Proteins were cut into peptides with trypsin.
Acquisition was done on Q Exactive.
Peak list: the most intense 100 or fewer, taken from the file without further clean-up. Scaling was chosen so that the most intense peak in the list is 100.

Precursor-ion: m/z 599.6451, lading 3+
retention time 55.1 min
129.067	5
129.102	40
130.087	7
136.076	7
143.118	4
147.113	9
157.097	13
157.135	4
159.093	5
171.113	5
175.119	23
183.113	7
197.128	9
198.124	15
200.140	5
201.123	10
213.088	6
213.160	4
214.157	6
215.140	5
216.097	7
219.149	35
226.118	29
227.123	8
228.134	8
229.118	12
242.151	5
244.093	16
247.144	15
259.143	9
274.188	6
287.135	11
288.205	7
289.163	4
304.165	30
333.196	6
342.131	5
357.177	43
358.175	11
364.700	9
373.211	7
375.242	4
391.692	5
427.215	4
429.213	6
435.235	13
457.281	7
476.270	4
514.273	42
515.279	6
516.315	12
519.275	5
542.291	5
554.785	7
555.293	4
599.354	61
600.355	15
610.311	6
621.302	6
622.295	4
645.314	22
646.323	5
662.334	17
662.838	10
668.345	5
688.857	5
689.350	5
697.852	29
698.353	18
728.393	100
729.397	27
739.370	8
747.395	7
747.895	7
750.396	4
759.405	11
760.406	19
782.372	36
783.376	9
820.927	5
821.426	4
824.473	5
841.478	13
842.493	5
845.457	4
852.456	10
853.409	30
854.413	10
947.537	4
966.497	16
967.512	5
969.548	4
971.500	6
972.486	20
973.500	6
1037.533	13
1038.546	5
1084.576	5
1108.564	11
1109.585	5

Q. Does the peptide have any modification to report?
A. No.

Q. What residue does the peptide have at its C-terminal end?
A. It is arginine (R).

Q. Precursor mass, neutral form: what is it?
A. Neutral mass = 3 × (m/z − 1.00728) = 1795.913 Da.

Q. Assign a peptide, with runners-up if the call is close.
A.
#1 GVFVASQAALAHMPQGGR 99%

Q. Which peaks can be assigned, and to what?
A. 175.119 = y1 | 289.163 = y3 | 514.273 = y5 | 645.314 = y6 | 782.372 = y7 | 391.692 = y7 2+ | 853.409 = y8 | 427.215 = y8 2+ | 966.497 = y9 | 1037.533 = y10 | 519.275 = y10 2+ | 1108.564 = y11 | 554.785 = y11 2+ | 662.334 = y13 2+ | 697.852 = y14 2+ | 747.395 = y15 2+ | 820.927 = y16 2+ | 157.097 = b2 | 304.165 = b3 | 689.350 = b7 | 760.406 = b8 | 610.311 = y12-NH3 2+ | 688.857 = y14-H2O 2+ | 129.102 = a2 | 287.135 = ASQ internal | 358.175 = ASQA internal | 515.279 = y5 iso1 | 662.838 = y13 2+ iso1 | 698.353 = y14 2+ iso1 | 747.895 = y15 2+ iso1 | 783.376 = y7 iso1 | 821.426 = y16 2+ iso1 | 854.413 = y8 iso1 | 1038.546 = y10 iso1
Apparently also in the isolation window: LDQLPDEVLR (2+), giving 229.118 = b2 | 288.205 = y2 | 357.177 = b3 | 516.315 = y4 | 728.393 = y6 | 841.478 = y7